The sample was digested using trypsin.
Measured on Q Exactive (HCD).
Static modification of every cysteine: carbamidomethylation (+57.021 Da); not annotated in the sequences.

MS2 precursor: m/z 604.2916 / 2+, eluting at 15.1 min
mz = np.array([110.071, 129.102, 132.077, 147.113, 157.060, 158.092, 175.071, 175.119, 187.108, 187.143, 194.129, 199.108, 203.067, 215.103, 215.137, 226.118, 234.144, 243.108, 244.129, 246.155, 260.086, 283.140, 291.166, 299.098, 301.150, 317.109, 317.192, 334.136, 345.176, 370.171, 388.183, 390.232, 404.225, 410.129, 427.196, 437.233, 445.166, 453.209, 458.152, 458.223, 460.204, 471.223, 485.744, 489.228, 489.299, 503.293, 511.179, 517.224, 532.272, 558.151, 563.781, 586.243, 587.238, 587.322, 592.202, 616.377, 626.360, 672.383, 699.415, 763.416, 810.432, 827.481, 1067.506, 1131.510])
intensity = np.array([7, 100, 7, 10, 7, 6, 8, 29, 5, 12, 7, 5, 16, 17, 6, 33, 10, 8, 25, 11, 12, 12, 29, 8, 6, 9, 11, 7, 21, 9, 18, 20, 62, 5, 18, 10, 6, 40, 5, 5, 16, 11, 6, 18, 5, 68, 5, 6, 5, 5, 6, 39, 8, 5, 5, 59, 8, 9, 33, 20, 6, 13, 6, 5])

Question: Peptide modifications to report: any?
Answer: Yes, it is modified: oxidation on M5.

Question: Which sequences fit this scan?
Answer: SDNQM[Oxidation]IVSAAR (99%)

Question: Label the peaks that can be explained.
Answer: 158.092: y1-NH3, 175.071: a2, 175.119: y1, 203.067: b2, 246.155: y2, 299.098: b3-H2O, 317.109: b3, 317.192: y3, 404.225: y4, 437.233: y8-H2O++, 445.166: b4, 503.293: y5, 592.202: b5, 616.377: y6, 699.415: y7-CH4SO, 763.416: y7

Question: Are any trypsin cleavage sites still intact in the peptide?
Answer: No site was missed.

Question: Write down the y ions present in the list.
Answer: y1, y2, y3, y4, y5, y6 and y7.

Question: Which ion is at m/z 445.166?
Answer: m/z 445.166 is labelled b4, which refers to the first 4 residues (SDNQ), charge 1+.

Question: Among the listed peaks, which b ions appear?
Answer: b2, b3, b4 and b5.